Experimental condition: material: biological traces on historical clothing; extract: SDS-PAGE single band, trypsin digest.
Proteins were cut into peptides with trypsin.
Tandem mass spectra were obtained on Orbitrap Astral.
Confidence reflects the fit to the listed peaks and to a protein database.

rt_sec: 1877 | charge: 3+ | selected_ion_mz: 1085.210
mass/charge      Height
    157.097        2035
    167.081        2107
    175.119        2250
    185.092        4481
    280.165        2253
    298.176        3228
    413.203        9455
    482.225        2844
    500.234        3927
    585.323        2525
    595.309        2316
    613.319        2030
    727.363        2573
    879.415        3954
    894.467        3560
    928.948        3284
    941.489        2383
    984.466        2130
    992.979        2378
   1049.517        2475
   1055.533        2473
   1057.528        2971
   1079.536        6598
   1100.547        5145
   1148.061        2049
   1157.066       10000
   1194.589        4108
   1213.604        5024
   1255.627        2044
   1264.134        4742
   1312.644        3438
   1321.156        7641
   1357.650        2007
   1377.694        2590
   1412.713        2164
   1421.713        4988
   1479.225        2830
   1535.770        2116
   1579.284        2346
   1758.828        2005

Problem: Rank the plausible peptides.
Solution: PSLDSLNTLNTLQVGNQTYHYFSLTEAAR (secure, 99%)

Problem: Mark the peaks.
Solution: a(2) at 157.097, b(2)-18 at 167.081, y(1) at 175.119, b(2) at 185.092, b(3)-18 at 280.165, b(3) at 298.176, b(4) at 413.203, b(5)-18 at 482.225, b(5) at 500.234, a(6) at 585.323, b(6)-18 at 595.309, b(6) at 613.319, b(7) at 727.363, y(15)^2+ at 879.415, y(8) at 894.467, y(16)^2+ at 928.948, b(9) at 941.489, y(17)-17^2+ at 984.466, y(17)^2+ at 992.979, y(18)^2+ at 1049.517, b(10) at 1055.533, y(9) at 1057.528, precursor-17^3+ at 1079.536, y(20)-18^2+ at 1148.061, y(20)^2+ at 1157.066, y(10) at 1194.589, y(21)^2+ at 1213.604, y(22)-17^2+ at 1255.627, y(22)^2+ at 1264.134, y(23)-17^2+ at 1312.644, y(23)^2+ at 1321.156, y(11) at 1357.650, y(24)^2+ at 1377.694

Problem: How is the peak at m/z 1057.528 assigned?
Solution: Assignment for m/z 1057.528: y(9), i.e. the last 9 residues (YFSLTEAAR), charge 1+.

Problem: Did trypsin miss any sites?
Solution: None.

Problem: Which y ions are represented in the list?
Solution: y1, y8, y9, y10, y11, y15, y16, y17, y18, y20, y21, y22, y23 and y24.

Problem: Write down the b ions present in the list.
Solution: b2, b3, b4, b5, b6, b7, b9 and b10.